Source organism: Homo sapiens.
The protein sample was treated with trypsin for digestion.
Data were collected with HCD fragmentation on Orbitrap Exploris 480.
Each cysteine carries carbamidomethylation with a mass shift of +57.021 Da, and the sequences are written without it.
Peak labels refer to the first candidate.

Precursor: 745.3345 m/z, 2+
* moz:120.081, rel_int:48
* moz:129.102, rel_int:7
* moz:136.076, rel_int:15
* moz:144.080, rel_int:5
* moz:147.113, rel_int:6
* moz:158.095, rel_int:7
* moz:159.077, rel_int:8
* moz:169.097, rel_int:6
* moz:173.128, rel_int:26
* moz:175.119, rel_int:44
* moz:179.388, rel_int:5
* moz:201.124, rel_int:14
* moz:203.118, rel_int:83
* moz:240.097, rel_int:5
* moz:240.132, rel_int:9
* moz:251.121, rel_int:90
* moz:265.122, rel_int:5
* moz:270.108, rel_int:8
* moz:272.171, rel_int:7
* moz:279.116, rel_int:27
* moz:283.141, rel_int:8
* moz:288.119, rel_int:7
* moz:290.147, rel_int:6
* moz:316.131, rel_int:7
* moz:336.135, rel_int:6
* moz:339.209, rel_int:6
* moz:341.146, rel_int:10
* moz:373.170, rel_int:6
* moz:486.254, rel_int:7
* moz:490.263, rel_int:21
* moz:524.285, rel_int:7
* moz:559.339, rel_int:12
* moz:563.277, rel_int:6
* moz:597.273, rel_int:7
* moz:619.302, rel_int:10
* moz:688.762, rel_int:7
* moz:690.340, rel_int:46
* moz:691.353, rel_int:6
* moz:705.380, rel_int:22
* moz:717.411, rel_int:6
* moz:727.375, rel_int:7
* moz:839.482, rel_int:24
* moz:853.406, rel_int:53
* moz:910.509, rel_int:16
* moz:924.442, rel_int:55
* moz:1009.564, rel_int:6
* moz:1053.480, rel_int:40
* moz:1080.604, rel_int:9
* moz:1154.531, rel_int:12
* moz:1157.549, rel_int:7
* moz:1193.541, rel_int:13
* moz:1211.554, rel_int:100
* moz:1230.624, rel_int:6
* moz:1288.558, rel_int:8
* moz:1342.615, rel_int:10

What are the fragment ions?
175.12 = y1+, 290.15 = y2+, 490.26 = y4+, 619.30 = y5+, 690.34 = y6+, 853.41 = y7+, 924.44 = y8+, 1053.48 = y9+, 1154.53 = y10+, 1211.55 = y11+, 279.12 = b2+, 336.14 = b3+, 158.10 = y1-NH3+, 1193.54 = y11-H2O+, 597.27 = y11-H2O++, 251.12 = a2+, 159.08 = int GT, 173.13 = int SI-CO, 201.12 = int SI, 270.11 = int GTE-H2O, 288.12 = int GTE, 120.08 = F immonium, 136.08 = Y immonium

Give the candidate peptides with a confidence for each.
FMGTEAYAESIDR
Chance of being right: 99%

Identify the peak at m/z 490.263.
m/z: 490.263 | Ion: y4+ | Description: the last 4 residues (SIDR), charge 1+